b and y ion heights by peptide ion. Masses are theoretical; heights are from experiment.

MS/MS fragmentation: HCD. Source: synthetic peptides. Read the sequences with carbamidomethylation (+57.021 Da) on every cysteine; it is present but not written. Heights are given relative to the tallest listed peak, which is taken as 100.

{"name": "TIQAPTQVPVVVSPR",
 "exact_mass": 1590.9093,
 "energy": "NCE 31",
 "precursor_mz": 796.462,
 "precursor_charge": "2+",
 "ions": [[175.1190,2,"y1"],[215.1390,14,"b2"],[272.1717,3,"y2"],[343.1976,33,"b3"],[359.2037,11,"y3"],[377.2345,2,"y7++"],[414.2347,12,"b4"],[458.2722,5,"y4"],[511.2875,1,"b5"],[541.3218,1,"y10++"],[557.3406,4,"y5"],[589.8482,11,"y11++"],[612.3351,1,"b6"],[625.3668,5,"y12++"],[656.4090,1,"y6"],[689.3961,1,"y13++"],[740.3937,1,"b7"],[753.4617,70,"y7"],[839.4622,2,"b8"],[852.5302,13,"y8"],[980.5887,7,"y9"],[1081.6365,7,"y10"],[1134.6517,1,"b11"],[1178.6892,100,"y11"],[1249.7263,23,"y12"],[1377.7849,5,"y13"]]}

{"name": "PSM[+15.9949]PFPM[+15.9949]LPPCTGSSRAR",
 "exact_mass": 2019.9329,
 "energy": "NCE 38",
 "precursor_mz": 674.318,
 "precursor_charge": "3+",
 "ions": [[175.1190,100,"y1"],[185.0921,43,"b2"],[332.1275,26,"b3"],[496.2405,39,"y9++"],[544.7669,93,"y10++"],[601.3090,30,"y11++"],[723.3530,57,"y13++"],[845.4136,24,"y15++"],[991.4738,38,"y9"],[1088.5266,34,"y10"]]}

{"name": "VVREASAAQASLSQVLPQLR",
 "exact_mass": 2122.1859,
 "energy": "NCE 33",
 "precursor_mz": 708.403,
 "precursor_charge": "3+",
 "ions": [[175.1190,19,"y1"],[199.1441,1,"b2"],[257.1608,6,"y4++"],[288.2030,4,"y2"],[355.2452,2,"b3"],[357.2007,3,"b7++"],[392.7192,10,"b8++"],[416.2616,2,"y3"],[456.7485,28,"b9++"],[492.2671,18,"b10++"],[513.3143,100,"y4"],[535.7831,9,"b11++"],[555.3250,4,"b5"],[592.3251,3,"b12++"],[626.3984,60,"y5"],[635.8411,5,"b13++"],[642.3569,5,"b6"],[699.8704,2,"b14++"],[713.3940,19,"b7"],[725.4669,40,"y6"],[749.4046,9,"b15++"],[784.4312,32,"b8"],[853.5254,24,"y7"],[912.4897,18,"b9"],[940.5574,56,"y8"],[983.5269,12,"b10"],[1070.5588,13,"b11"],[1140.6736,9,"y10"],[1183.6429,6,"b12"],[1211.7107,4,"y11"],[1270.6750,2,"b13"],[1398.7335,3,"b14"]]}